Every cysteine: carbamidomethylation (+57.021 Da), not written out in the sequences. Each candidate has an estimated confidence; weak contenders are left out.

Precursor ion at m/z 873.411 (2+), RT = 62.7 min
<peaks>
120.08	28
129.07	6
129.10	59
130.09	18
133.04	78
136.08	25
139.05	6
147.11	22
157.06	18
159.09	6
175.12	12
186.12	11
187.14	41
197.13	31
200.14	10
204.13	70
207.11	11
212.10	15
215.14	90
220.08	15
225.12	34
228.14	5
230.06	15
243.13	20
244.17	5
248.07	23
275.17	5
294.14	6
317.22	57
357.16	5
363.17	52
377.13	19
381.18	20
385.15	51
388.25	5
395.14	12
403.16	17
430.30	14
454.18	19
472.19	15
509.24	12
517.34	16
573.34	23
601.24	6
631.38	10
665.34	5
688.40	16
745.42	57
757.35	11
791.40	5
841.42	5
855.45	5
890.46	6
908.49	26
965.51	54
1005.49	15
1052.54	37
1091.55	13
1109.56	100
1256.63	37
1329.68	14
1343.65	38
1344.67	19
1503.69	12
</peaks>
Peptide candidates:
1. EICSFGSGYGGNSILGK [likely, 70%]
2. EICSFGSGYGGNSLLGK [unlikely, 25%]
What each peak is (first sequence):
147.11: y1
204.13: y2
317.22: y3
430.30: y4
517.34: y5
631.38: y6
688.40: y7
745.42: y8
908.49: y9
965.51: y10
1052.54: y11
1109.56: y12
1256.63: y13
1343.65: y14
1503.69: y15
243.13: b2
403.16: b3
129.10: y1-H2O
130.09: y1-NH3
186.12: y2-H2O
890.46: y9-H2O
1091.55: y12-H2O
225.12: b2-H2O
385.15: b3-H2O
472.19: b4-H2O
215.14: a2
220.08: internal CS-CO
230.06: internal CS-H2O
248.07: internal CS
377.13: internal CSF-H2O
395.14: internal CSF
120.08: imm. F
133.04: imm. C(cam)
136.08: imm. Y

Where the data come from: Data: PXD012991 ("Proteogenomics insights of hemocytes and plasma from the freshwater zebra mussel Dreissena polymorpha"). Species sampled: Dreissena polymorpha. Proteogenomic study of zebra mussel hemolymph combining RNA-seq-derived protein databases with shotgun proteomics to discover immune proteins in hemocytes and plasma. Four hemolymph-derived protein samples were analysed. The peptides come from proteins digested with trypsin. The experiment used Q Exactive as its mass spectrometer.